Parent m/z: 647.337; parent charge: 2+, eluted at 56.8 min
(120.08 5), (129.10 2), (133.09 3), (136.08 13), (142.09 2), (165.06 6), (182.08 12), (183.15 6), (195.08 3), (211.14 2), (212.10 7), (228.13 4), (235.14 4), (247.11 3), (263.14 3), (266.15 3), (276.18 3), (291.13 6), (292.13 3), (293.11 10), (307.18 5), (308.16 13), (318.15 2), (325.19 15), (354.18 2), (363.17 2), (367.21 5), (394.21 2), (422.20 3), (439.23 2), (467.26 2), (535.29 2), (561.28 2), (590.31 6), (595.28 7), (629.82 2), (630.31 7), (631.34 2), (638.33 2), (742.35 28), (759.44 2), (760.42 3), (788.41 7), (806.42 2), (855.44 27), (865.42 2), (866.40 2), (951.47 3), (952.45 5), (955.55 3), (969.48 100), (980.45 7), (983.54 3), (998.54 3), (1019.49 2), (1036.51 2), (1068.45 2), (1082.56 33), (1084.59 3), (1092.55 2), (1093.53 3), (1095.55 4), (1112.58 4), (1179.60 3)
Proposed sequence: NPLNLFRGAEY
Assignment confidence: 99%
Runners-up: none
Modified residues: none; Theoretical neutral mass: 1292.6513 Da; Share of listed intensity explained: 77%; Bond coverage: 8 of 10; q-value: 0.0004
Annotated peaks: 969.48 (y8); 1082.56 (y9); 742.35 (y6); 855.44 (y7); 325.19 (b3); 136.08 (imm. Y); 308.16 (b3-NH3); 182.08 (y1); 293.11 (y2-H2O); 212.10 (b2); 595.28 (y5); 590.31 (y10(2+)); 183.15 (internal PL-CO); 307.18 (b3-H2O); 952.45 (y8-NH3); 120.08 (imm. F); 228.13 (internal LN); 1095.55 (b10-NH3); 1112.58 (b10); 422.20 (b4-NH3); 195.08 (b2-NH3); 983.54 (b9); 1179.60 (y10); 955.55 (a9); 1084.59 (a10); 951.47 (y8-H2O); 211.14 (internal PL); 535.29 (b5-NH3); 363.17 (y6-NH3(2+)); 638.33 (p-H2O(2+)); 439.23 (b4)

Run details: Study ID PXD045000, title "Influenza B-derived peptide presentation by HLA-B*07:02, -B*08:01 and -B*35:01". The specimen is from Homo sapiens. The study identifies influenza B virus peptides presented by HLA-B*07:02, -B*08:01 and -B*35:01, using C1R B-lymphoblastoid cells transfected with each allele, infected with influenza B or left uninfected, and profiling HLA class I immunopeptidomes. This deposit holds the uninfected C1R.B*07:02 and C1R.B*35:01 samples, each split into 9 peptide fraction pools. No protease step here; the peptides were measured undigested. The peptides were measured on Q Exactive.